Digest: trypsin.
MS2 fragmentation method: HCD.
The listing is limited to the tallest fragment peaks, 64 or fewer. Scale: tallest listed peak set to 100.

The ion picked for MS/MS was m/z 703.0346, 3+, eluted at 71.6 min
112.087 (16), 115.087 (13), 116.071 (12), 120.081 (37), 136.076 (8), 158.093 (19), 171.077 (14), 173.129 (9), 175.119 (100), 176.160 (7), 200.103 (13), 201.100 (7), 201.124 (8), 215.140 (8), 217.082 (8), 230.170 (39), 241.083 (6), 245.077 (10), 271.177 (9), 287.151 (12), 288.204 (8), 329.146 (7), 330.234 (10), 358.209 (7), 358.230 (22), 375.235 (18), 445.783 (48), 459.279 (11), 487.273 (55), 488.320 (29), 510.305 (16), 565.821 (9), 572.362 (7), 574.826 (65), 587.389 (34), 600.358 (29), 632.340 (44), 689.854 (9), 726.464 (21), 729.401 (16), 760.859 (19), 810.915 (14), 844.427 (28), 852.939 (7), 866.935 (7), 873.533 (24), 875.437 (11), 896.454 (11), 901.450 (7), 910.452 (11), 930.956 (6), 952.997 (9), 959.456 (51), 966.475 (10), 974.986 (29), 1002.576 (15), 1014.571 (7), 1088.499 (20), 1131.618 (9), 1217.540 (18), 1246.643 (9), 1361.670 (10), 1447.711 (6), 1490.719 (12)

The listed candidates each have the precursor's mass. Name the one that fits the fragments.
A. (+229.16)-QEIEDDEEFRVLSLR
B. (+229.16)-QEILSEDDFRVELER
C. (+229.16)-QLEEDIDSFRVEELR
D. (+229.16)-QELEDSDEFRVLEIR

A; (+229.16)-QEIEDDEEFRVLSLR. b and y ions matched to peaks: 23 for A, 6 for B, 10 for C and 12 for D.

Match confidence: confident, 99%
Fragment matches:
ion	m/z
y1	175.119
y2	288.204
y3	375.235
y4	488.320
y5	587.389
y7^2+	445.783
y8^2+	510.305
y9^2+	574.826
y10^2+	632.340
y11^2+	689.854
y13^2+	810.915
y14^2+	875.437
b1	358.230
b2	487.273
b3	600.358
b4	729.401
b5	844.427
b6	959.456
b7	1088.499
b8	1217.540
b10^2+	760.859
b12^2+	866.935
b13^2+	910.452
y1-NH3	158.093
y2-NH3	271.177
y3-NH3	358.209
y6-NH3	726.464
y7-NH3	873.533
y8-NH3	1002.576
y9-NH3	1131.618
y9-H2O^2+	565.821
y10-NH3	1246.643
y11-NH3	1361.670
y12-NH3	1490.719
b13-H2O^2+	901.450
a1	330.234
a2	459.279
a3	572.362
int. LS-CO	173.129
int. LS	201.124
int. ED-CO	217.082
int. ED	245.077
imm R-NH3	112.087
imm F	120.081
tag ion	230.170